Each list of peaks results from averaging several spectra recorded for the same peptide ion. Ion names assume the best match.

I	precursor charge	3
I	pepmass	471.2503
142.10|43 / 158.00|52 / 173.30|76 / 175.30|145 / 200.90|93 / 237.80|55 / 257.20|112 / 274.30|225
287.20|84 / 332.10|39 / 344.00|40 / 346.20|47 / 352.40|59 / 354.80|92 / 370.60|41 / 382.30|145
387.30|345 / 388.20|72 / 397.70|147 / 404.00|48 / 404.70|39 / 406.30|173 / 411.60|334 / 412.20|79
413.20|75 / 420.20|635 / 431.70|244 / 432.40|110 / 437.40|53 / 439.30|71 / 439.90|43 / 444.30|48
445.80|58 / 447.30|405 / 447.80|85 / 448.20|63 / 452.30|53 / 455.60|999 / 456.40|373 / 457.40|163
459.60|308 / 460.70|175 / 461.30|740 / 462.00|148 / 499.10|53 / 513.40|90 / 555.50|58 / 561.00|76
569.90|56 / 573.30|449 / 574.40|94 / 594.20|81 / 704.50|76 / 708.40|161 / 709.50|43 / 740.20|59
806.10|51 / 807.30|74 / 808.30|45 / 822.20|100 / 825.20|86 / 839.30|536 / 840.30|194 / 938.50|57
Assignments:
175.30,y1
237.80,y4^2
257.20,y2-17
274.30,y2
287.20,y5^2
352.40,b3
354.80,b6^2
387.30,y3
388.20,y3 13C
420.20,b7^2
513.40,b9^2
555.50,y5-18
569.90,b10^2
573.30,y5
574.40,y5 13C
594.20,b5
704.50,y6
708.40,b6
709.50,b6 13C
839.30,b7
840.30,b7 13C
938.50,b8
Candidate: VDHEINMVSLVR
How sure: firm, 99%
Not ruled out: none close
Chemical formula: C60H102N18O19S
Calculated mass: 1410.7289 Da
Explained intensity: 38%
Bond coverage: 8 of 11
Protein: NADH-quinone oxidoreductase subunit F (nuoF, P31979)
Residues the ladder does not order: V1-H3, E4-I5

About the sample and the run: The sample was obtained from Escherichia coli. Fragmentation | CID. Fragment m/z values are accurate only to about 0.5.